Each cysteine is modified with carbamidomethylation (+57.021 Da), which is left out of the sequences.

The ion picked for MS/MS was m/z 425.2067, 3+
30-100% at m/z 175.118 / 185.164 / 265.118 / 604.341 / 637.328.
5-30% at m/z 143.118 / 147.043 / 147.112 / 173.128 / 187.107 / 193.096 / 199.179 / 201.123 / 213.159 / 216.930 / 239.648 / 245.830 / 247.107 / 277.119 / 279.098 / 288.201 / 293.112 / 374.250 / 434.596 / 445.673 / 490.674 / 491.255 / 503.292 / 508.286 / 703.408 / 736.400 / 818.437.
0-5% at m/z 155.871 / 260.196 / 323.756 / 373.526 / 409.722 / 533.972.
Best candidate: YEYDVTEARK (prob. 0.99)
Modified residues: none | Precursor mass error: -0.3 ppm | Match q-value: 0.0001 | Protein match: Elongation factor 2 (eef-2, P29691) | Position in protein: 633-642 | Precursor neutral mass: 1272.598 Da | Residues the ladder does not order: Y1-E2, A8-R9
Peak labels: 147.112 = y_1, 265.118 = a_2, 293.112 = b_2, 374.250 = y_3, 409.722 = y_7²⁺, 491.255 = y_8²⁺, 503.292 = y_4, 604.341 = y_5, 703.408 = y_6, 818.437 = y_7

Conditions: The sample was sourced from Caenorhabditis elegans. Sample conditions: material: whole worm lysate, RNA bait pulldown; time: gravid adult; medium: NGM plates with E. coli HB101. Digestion enzyme: trypsin. Which instrument? Q Exactive. These are deconvoluted peaks, so an ion of higher charge, the precursor included, can appear at its 1+ m/z.